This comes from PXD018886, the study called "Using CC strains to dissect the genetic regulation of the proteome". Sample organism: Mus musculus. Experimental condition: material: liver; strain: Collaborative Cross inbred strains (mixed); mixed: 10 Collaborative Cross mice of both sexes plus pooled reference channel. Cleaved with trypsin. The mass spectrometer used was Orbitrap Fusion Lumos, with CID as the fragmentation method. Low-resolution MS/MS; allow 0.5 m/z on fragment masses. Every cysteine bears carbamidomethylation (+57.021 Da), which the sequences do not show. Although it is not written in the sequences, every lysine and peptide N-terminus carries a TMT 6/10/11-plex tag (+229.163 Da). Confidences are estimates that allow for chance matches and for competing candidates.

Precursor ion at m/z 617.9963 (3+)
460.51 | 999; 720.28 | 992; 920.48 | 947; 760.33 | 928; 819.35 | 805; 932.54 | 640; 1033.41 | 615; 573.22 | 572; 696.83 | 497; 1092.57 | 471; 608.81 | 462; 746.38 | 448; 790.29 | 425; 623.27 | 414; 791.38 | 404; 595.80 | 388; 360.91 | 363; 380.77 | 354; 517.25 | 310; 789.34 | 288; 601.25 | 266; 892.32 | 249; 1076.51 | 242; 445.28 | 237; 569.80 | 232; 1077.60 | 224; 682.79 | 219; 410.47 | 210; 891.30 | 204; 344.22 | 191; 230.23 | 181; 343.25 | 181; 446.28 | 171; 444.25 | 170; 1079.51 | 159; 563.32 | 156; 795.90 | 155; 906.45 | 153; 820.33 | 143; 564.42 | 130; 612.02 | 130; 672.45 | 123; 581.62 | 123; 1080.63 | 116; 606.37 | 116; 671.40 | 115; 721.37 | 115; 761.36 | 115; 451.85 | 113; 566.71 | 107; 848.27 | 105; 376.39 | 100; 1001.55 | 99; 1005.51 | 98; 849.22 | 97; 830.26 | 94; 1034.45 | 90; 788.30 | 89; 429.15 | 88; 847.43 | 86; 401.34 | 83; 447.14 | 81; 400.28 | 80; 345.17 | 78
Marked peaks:
- 344.22: b1
- 360.91: y3 or b4++
- 380.77: y6++
- 445.28: b2
- 460.51: y7++ or y4
- 517.25: y8++
- 566.71: y9++
- 573.22: b3
- 606.37: b8-H2O++ or y5-NH3
- 612.02: parent-H2O+++
- 623.27: y5
- 696.83: b9++
- 720.28: b4
- 721.37: b4 isotope
- 746.38: b10++
- 760.33: y6
- 761.36: y6 isotope
- 795.90: b11++
- 819.35: b5
- 820.33: b5 isotope
- 920.48: y7
- 932.54: b6
- 1033.41: y8
- 1034.45: y8 isotope
- 1092.57: b7
Candidates: {"NTQFVLCHYVVSR": 0.99}
Matched intensity: 61%
Bonds covered: 11 of 12
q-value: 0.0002
Protein's organism: Mus musculus
Neutral mass: 1850.967 Da
Residues the ladder does not order: S12-R13